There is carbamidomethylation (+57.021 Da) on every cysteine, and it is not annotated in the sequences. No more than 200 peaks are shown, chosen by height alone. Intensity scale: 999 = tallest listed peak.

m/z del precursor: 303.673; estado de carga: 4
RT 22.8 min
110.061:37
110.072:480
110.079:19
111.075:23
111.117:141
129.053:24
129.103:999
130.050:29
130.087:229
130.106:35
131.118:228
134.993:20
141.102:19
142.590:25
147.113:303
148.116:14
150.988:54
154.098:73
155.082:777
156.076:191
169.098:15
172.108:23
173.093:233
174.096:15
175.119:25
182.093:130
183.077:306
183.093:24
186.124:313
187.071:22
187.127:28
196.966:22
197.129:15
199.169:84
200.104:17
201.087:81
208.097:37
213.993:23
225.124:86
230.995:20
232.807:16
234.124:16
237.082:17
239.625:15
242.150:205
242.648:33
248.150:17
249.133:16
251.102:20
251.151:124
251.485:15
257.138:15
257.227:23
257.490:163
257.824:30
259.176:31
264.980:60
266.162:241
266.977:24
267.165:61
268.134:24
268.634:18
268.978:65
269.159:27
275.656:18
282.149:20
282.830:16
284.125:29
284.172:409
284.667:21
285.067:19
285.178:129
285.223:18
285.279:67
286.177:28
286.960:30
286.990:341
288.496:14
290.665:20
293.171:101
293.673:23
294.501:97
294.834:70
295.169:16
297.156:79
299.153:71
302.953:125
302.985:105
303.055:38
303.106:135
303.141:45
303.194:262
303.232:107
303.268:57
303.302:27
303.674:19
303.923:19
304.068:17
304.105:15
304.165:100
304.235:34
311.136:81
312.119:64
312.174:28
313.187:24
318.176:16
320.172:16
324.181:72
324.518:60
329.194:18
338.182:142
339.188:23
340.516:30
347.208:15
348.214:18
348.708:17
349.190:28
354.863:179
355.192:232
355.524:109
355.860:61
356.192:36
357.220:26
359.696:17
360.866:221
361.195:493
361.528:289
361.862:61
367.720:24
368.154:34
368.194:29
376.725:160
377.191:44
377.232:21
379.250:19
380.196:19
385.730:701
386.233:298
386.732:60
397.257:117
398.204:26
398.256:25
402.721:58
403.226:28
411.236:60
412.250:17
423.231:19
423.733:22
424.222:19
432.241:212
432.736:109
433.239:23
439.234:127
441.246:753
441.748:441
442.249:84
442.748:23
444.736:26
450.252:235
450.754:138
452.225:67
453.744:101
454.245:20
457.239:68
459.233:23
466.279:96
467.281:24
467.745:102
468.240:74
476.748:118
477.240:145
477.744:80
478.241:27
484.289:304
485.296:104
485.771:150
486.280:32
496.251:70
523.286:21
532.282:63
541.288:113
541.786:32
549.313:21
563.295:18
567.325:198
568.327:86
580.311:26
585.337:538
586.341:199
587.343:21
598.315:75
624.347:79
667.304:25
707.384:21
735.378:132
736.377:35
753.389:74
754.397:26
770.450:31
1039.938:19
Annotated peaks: 147.113 y1, 284.172 y2, 142.590 y2²⁺, 397.257 y3, 484.289 y4, 242.648 y4²⁺, 585.337 y5, 293.171 y5²⁺, 357.220 y6²⁺, 770.450 y7, 385.730 y7²⁺, 257.490 y7³⁺, 450.252 y8²⁺, 485.771 y9²⁺, 324.181 y9³⁺, 242.150 b2, 313.187 b3, 129.103 y1-H2O, 130.087 y1-NH3, 266.162 y2-H2O, 466.279 y4-H2O, 567.325 y5-H2O, 348.214 y6-H2O²⁺, 348.708 y6-NH3²⁺, 376.725 y7-H2O²⁺, 441.246 y8-H2O²⁺, 541.288 y10-NH3²⁺, 225.124 b2-NH3, 424.222 b4-H2O, 303.674 parent⁴⁺, 320.172 internal SLH-H2O, 338.182 internal SLH, 439.234 internal TSLH, 110.072 imm H, 111.075 imm H+i, 130.106 y1-H2O+i, 148.116 y1+i, 257.824 y7³⁺+i, 267.165 y2-H2O+i, 285.178 y2+i, 293.673 y5²⁺+i, 303.923 parent⁴⁺+i, 324.518 y9³⁺+i, 339.188 internal SLH+i, 386.233 y7²⁺+i, 386.732 y7²⁺+2i, 441.748 y8-H2O²⁺+i, 442.249 y8-H2O²⁺+2i, 442.748 y8-H2O²⁺+3i, 450.754 y8²⁺+i, 467.281 y4-H2O+i, 485.296 y4+i, 541.786 y10-NH3²⁺+i, 568.327 y5-H2O+i, 586.341 y5+i, 587.343 y5+2i
Candidates, best first:
- LQAEGKTSLHK (prob. 99%)
Backbone bonds with an ion: 9 of 10 | Taxon: Homo sapiens | Order taken from the database: L1-Q2

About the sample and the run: Taxon: Homo sapiens. Cleavage enzyme: trypsin. Ions fragmented via HCD.